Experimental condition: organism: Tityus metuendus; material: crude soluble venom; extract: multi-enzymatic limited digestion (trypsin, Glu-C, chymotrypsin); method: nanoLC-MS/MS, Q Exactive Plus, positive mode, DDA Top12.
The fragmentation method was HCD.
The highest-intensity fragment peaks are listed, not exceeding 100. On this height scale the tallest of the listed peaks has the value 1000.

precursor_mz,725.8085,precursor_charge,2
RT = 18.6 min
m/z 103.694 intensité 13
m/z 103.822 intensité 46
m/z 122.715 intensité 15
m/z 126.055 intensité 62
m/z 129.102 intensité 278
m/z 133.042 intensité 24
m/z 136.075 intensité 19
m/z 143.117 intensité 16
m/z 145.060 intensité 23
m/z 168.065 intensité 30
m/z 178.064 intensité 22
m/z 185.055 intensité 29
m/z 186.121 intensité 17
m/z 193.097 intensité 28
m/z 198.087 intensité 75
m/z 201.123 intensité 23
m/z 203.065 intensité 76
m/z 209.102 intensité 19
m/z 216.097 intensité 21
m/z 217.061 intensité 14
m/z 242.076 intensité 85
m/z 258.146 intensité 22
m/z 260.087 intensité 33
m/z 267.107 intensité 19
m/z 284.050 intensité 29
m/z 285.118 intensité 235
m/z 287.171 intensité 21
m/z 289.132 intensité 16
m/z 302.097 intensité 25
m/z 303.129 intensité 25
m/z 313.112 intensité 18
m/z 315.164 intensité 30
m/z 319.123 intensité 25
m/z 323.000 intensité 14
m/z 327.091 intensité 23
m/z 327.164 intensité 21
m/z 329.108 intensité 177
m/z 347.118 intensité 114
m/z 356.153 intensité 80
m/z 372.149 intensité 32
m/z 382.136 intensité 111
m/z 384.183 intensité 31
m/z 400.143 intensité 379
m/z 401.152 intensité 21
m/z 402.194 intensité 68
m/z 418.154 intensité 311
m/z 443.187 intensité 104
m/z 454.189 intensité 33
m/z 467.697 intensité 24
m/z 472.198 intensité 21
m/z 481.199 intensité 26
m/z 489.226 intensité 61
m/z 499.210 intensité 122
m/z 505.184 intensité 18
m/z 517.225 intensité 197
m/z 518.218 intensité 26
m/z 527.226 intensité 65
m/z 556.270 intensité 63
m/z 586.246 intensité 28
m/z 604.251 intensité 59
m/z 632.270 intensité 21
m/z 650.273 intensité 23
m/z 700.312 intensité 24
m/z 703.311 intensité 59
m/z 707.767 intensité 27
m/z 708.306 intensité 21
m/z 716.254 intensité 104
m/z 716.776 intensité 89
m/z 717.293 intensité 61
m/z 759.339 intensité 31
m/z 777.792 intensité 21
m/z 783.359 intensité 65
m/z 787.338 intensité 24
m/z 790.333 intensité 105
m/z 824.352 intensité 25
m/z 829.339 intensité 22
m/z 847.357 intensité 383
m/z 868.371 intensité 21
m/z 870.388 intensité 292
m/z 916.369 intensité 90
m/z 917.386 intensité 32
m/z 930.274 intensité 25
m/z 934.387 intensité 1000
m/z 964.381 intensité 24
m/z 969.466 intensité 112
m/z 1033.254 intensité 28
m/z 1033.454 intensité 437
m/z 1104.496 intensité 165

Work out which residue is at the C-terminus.
Glutamate [E].

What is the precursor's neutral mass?
(m/z − 1.00728) × 2 = 1449.602 Da.

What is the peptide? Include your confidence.
1. DSGSAVSGSM[Oxidation]LSAHE - 0.99

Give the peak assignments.
mz,ion
145.060,internal-SG
185.055,b2-H2O
198.087,internal-GSA-H2O
201.123,internal-LS
203.065,b2
209.102,internal-AH
216.097,internal-GSA
242.076,b3-H2O
260.087,b3
267.107,y2-H2O
285.118,y2
303.129,internal-SGSA
315.164,internal-GSAV
319.123,a4
329.108,b4-H2O
347.118,b4
356.153,y3
400.143,b5-H2O
418.154,b5
443.187,y4
467.697,y9^2+
489.226,a6
499.210,b6-H2O
517.225,b6
556.270,y5
586.246,b7-H2O
604.251,b7
703.311,y6
717.293,precursor-NH3^2+
783.359,y8-CH4SO
790.333,y7
829.339,y8-H2O
847.357,y8
870.388,y9-CH4SO
916.369,y9-H2O
934.387,y9
1033.454,y10
1104.496,y11

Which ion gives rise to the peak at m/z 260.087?
The peak at m/z 260.087 comes from b3, that is, the first 3 residues (DSG), charge 1+.

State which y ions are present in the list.
y2, y3, y4, y5, y6, y7, y8, y9, y10 and y11.

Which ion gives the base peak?
The identity of the m/z 934.387 peak is y9: the last 9 residues (SGSMLSAHE), charge 1+.

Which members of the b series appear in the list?
b2, b3, b4, b5, b6 and b7.